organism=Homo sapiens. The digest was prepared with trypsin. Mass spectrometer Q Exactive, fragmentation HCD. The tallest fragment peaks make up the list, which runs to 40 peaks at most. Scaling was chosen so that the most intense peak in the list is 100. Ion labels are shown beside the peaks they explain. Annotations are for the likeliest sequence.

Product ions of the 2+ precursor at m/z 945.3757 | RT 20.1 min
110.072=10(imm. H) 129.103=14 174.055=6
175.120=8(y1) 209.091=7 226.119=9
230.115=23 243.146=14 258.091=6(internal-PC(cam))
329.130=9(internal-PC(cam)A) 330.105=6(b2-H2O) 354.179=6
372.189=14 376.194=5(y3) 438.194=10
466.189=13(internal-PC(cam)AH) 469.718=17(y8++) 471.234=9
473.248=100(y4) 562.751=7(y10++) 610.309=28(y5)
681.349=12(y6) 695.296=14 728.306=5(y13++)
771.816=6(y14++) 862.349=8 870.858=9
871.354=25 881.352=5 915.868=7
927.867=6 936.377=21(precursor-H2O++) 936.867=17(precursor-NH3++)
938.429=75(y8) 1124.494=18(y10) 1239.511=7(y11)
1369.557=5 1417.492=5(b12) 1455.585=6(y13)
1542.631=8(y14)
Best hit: EW(diox)SSEDGEPC(cam)AHPNSR, 90%
PTMs: dioxidation on W2 and carbamidomethylation on C10
Formula: C75H108N24O32S
Calculated mass: 1888.7282 Da
Mass error: +4.6 ppm
Intensity explained: 67%
Bonds covered: 10 of 15
From protein: Phosphoenolpyruvate carboxykinase, cytosolic [GTP] (PCK1, P35558)
Neutral mass: 1888.737 Da